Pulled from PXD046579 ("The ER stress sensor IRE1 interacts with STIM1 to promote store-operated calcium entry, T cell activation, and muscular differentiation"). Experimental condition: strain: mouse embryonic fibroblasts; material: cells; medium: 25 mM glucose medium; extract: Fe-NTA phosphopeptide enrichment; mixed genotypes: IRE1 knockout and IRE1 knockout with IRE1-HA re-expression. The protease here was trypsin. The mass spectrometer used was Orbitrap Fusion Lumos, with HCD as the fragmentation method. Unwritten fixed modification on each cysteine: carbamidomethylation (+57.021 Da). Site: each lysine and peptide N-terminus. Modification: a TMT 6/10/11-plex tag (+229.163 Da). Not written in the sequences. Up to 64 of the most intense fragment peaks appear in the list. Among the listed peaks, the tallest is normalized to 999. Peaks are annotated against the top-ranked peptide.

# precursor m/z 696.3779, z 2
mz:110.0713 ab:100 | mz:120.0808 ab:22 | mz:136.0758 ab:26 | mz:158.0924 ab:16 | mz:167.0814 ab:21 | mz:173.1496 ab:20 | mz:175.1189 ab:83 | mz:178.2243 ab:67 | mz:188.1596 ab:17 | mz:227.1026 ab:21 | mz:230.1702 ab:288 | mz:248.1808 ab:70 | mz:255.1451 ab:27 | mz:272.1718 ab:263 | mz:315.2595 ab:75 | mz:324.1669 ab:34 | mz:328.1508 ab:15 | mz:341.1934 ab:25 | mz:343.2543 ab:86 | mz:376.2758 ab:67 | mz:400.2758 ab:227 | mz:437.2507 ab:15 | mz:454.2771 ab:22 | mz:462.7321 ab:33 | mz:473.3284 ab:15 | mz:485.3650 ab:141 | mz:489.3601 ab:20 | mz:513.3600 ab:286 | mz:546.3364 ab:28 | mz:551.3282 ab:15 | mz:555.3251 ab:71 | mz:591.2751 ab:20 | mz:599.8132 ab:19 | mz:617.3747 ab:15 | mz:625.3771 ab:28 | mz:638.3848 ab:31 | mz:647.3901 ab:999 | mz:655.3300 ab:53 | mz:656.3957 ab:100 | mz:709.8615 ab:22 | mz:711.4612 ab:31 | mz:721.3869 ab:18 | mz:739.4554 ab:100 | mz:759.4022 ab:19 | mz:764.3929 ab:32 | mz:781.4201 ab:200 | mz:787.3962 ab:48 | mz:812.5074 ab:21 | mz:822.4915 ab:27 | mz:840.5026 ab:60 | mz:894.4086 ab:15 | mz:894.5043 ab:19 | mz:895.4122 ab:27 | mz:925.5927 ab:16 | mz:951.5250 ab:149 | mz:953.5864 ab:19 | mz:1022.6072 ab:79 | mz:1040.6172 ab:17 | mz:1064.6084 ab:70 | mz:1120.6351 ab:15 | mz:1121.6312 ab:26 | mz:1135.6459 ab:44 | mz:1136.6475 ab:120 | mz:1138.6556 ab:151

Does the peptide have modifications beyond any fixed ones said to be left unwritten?
Yes. Modification list: phosphorylation on S8.

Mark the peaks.
y1 +R (175.1189) | y2 +P (272.1718) | b1 +L (343.2543) | b2 +G (400.2758) | b3 +I (513.3600) | b5 +PE (739.4554) | b6 +T (840.5026) | b7 +I (953.5864) | y1-NH3 (158.0924) | y2-NH3 (255.1451) | y3-H3PO4 (341.1934) | y4-H3PO4 (454.2771) | y5-H3PO4 (555.3251) | y7-H3PO4 (781.4201) | y8-H3PO4 (894.5043) | y9-H3PO4 (951.5250) | b6-H2O (822.4915) | b8-H3PO4 (1022.6072) | a1 (315.2595) | a3 (485.3650) | a5 (711.4612) | a6 (812.5074) | a7 (925.5927) | prec-H3PO4^2+ (647.3901) | internal-PE (227.1026) | internal-PET (328.1508) | intact tag (230.1702)

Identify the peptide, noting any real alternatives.
LGIPETIS[Phospho]PR
Assignment confidence: 0.99

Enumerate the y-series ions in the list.
y1 and y2.

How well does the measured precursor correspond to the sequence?
Theory gives m/z 696.3785; the error is then -0.8 ppm.

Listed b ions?
b1, b2, b3, b5, b6 and b7.